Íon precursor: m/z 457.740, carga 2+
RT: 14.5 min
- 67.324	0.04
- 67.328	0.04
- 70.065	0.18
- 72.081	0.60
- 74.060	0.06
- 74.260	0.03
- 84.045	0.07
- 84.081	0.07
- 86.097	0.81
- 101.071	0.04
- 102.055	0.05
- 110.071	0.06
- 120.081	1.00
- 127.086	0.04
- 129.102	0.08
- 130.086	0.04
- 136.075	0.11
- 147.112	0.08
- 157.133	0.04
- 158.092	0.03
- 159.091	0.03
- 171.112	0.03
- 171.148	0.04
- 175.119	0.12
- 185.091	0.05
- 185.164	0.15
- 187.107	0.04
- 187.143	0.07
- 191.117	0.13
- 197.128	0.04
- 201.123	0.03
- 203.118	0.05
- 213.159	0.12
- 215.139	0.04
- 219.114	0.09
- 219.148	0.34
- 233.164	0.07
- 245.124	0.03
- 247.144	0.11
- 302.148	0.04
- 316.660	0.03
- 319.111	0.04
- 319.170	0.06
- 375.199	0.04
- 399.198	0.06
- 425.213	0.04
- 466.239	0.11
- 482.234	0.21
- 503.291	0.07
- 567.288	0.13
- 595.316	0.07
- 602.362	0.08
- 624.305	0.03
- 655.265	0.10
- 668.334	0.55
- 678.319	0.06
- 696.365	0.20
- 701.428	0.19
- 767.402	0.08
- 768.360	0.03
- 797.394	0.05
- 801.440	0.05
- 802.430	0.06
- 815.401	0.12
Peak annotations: 175.119 y1+ +R | 319.170 y3+ +SG | 482.234 y4+ +Y | 595.316 y5+ +L | 696.365 y6+ +T | 767.402 y7+ +A | 219.114 b2+ +FA | 158.092 y1-NH3+ | 375.199 y7-H2O++ | 302.148 b3-H2O+ | 191.117 a2+ | 74.060 Imm-T | 86.097 Imm-L/I | 120.081 Imm-F | 136.075 Imm-Y
Sequence: FATLYSGR
Chance of being right: 0.95
Calculated mass: 913.4658 Da; Matched intensity: 40%; Bonds covered: 6 of 7; Observed mass: 913.465 Da; Order taken from the database: S6-G7

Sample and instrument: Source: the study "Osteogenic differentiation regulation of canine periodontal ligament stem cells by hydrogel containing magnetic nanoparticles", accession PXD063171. The sample under study is from Canis lupus lupus. The sample: material: periodontal ligament stem cells. The sample was digested using trypsin. Acquired on Q Exactive.